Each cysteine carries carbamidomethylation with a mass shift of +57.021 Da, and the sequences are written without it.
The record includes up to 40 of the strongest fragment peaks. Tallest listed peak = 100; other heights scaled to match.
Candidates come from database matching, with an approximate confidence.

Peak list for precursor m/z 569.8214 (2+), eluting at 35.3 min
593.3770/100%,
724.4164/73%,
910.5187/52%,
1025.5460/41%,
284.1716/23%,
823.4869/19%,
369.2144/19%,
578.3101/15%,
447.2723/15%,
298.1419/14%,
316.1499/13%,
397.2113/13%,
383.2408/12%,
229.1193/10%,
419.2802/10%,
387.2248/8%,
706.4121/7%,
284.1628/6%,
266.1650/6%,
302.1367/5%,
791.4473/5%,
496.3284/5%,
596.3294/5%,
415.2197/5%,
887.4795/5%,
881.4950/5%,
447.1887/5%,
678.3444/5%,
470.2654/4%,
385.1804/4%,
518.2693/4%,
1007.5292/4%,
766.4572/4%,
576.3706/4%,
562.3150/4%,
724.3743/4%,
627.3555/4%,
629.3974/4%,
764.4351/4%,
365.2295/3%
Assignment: LDSVMPIVHK, probability 99%
Modified residues: none
Monoisotopic mass: 1137.6216 Da
Share of listed intensity explained: 76%
Bond coverage: 8 of 9
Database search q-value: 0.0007
Labelled peaks:
229.1193 b2
284.1716 y2
298.1419 b3-18
302.1367 int(DSV)
316.1499 b3
365.2295 y3-18
383.2408 y3
387.2248 a4
397.2113 b4-18
415.2197 b4
447.2723 int(PIVH)
496.3284 y4
593.3770 y5
724.4164 y6
823.4869 y7
910.5187 y8
1007.5292 y9-18
1025.5460 y9

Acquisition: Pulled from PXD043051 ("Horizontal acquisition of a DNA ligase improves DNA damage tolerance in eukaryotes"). Organism: Adineta vaga. Sample conditions: material: whole animal soluble protein extract. Protease used: trypsin. Spectrometer: timsTOF Pro.